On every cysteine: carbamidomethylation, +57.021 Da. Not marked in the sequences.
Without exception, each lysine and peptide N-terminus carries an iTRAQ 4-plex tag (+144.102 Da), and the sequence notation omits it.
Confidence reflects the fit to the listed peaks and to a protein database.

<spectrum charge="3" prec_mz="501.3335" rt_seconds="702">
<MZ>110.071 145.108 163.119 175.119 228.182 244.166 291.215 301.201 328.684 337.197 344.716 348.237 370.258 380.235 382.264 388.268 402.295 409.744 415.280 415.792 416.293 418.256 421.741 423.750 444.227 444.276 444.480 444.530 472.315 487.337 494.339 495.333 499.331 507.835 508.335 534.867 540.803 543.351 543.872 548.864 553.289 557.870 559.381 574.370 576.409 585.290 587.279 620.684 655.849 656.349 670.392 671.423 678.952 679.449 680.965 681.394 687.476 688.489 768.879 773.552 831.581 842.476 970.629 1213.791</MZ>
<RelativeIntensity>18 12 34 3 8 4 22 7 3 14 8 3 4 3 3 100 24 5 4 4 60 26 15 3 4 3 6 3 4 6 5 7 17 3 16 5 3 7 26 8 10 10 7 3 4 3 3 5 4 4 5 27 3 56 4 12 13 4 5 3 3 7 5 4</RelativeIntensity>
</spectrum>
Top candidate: KAAKPSVPK
Assignment confidence: 99%
Elemental formula: C58[13C]12H124N16[15N]4O15 | Calculated mass: 1500.9839 Da | Precursor error: -3.5 ppm | Intensity explained: 45% | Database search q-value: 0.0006 | From protein: Histone H1.10 (H1-10, Q92522) | Protein positions: 199-207 | Protein's organism: Homo sapiens | Observed mass: 1500.979 Da
Peak identities:
145.11  cleaved tag
291.22  y1
370.26  y2-H2O
388.27  y2
415.28  internal AAK
416.29  b4++
472.32  y6++
487.34  y3
495.33  p-H2O+++
499.33  b6-H2O++
507.84  y7++
508.34  b6++
543.35  y8++
548.86  b7-H2O++
557.87  b7++
559.38  b3
574.37  y4
671.42  y5
831.58  b4

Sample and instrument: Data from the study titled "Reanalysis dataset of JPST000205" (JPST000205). Organism: Homo sapiens. Quantitative proteomics comparing a metastatic clone of the colorectal cancer cell line HCT116 with its non-metastatic parent clone. Samples were iTRAQ 4-plex labelled (metastatic: 116/117. iTRAQ 4-plex labelled peptides from HCT116 clones, SCX fractionation, reversed-phase LC-MS/MS on LTQ Orbitrap Velos with HCD (and CID) fragmentation. Experimental condition: strain: HCT116; material: cells; health: colorectal cancer; itraq mix: metastatic clone (116, 117) vs non-metastatic parent clone (114, 115). The sample was digested using trypsin. Instrument = LTQ Orbitrap Velos.